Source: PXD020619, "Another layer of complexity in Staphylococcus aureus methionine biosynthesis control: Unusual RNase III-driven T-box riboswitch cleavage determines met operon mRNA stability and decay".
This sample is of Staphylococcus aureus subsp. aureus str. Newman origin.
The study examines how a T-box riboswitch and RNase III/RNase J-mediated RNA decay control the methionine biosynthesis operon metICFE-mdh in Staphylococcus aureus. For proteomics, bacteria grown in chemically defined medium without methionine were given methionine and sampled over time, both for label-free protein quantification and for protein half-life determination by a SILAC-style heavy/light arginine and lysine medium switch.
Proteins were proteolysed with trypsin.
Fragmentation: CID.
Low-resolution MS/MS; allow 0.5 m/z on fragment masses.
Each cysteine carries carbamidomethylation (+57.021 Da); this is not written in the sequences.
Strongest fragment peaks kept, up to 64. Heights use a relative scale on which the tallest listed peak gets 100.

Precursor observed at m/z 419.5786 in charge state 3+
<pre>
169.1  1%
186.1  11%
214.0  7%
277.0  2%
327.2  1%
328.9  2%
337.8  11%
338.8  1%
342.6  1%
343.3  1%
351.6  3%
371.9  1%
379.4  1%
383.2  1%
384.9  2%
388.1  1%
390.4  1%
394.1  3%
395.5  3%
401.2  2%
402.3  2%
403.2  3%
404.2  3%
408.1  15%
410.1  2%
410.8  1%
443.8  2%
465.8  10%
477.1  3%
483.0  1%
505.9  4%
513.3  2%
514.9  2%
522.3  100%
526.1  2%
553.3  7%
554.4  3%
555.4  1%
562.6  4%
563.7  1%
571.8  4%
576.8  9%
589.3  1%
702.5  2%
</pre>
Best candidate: NVLSTLEQPKK
Chance of being right: 99%
Other contenders: nothing close
Mods: none
Monoisotopic mass: 1255.7136 Da
Matched intensity: 55%
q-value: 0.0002
Protein: Large ribosomal subunit protein uL4 (rplD, A6QJ91)
Position in protein: 141-151
Taxon: Staphylococcus aureus
Precursor neutral mass: 1255.714 Da
Order not fixed by the main ion series: S4-K11
Peaks accounted for: y9++ 522.3 | a2+ 186.1 | y8++ 465.8 | b2+ 214.0 | y10++ 571.8 | y9-H2O++ 513.3